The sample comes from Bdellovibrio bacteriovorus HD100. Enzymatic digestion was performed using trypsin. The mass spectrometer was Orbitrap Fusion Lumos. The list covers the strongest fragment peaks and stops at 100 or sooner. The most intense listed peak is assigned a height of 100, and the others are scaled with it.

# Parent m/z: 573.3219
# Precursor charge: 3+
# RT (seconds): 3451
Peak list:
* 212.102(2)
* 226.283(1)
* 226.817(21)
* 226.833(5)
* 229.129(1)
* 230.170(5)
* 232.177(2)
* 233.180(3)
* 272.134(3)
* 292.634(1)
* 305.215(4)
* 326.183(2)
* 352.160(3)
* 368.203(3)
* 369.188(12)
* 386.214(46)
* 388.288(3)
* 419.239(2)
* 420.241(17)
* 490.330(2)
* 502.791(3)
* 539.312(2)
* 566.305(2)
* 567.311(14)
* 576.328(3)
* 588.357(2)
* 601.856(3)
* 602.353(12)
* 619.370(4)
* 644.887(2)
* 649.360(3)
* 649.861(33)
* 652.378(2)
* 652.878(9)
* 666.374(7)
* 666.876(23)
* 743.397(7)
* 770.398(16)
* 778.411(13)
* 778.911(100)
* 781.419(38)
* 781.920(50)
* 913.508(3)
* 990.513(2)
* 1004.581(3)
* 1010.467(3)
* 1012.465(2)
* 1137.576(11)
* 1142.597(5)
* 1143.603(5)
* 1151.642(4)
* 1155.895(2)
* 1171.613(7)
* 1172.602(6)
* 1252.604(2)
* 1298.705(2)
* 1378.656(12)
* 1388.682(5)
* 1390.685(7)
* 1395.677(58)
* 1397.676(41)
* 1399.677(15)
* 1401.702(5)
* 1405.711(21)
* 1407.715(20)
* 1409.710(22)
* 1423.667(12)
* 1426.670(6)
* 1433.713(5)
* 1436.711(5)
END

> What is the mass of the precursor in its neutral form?
A neutral mass of 1716.944 Da follows from (m/z − 1.00728) × 3.

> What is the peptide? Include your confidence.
{"(tmtpro)-DFFGK(tmtpro)EPNR": "99%"}

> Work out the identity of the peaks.
272.134 y2-NH3
305.215 cleaved tag
368.203 y3-H2O
369.188 y3-NH3
386.214 y3
420.241 b1
502.791 y6++
539.312 a2
567.311 b2
576.328 y7++
602.353 b5++
619.370 int GK(tmtpro)E
649.861 y8++
666.876 b6++
1004.581 y6
1151.642 y7
1298.705 y8

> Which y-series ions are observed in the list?
y3, y6, y7 and y8.

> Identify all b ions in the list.
b1, b2, b5 and b6.

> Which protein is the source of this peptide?
Chaperone protein DnaK (dnaK, Q6MNF8), residues 347 to 355.

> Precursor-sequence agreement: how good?
With a calculated m/z of 573.3221, the error comes to -0.3 ppm.